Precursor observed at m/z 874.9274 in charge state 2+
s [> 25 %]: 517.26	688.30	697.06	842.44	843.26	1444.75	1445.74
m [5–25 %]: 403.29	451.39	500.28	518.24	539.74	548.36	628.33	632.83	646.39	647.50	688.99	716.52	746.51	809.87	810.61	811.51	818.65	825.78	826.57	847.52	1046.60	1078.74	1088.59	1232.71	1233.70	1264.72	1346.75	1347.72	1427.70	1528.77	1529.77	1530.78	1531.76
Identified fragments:
403.29 y3
517.26 y4
646.39 y5
1078.74 y6
1264.72 y8
632.83 y8 2+
697.06 y9 2+
818.65 y11 2+
1232.71 b8
1346.75 b9
500.28 y4-NH3
628.33 y5-H2O
518.24 y4 iso1
647.50 y5 iso1
1233.70 b8 iso1
1347.72 b9 iso1
Peptide candidates:
- [+42.0106]-AQDQGEK[+304.2054]ENPMR	very strong, 99%
Monoisotopic mass: 1747.8466 Da; Share of listed intensity explained: 36%; Backbone bonds with an ion: 7 of 11; Protein match: Large ribosomal subunit protein uL5 (Rpl11, P62914); Position in protein: 2-13; Measured neutral mass: 1747.840 Da

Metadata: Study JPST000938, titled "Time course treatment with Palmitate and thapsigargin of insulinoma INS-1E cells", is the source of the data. Derived from Rattus rattus. Experimental condition: material: INS-1E insulinoma cells; strain: INS-1E. Digestion of the proteins employed trypsin. Measured on LTQ Orbitrap Velos (CID). Fragments were measured at unit resolution, so match them within 0.5 m/z.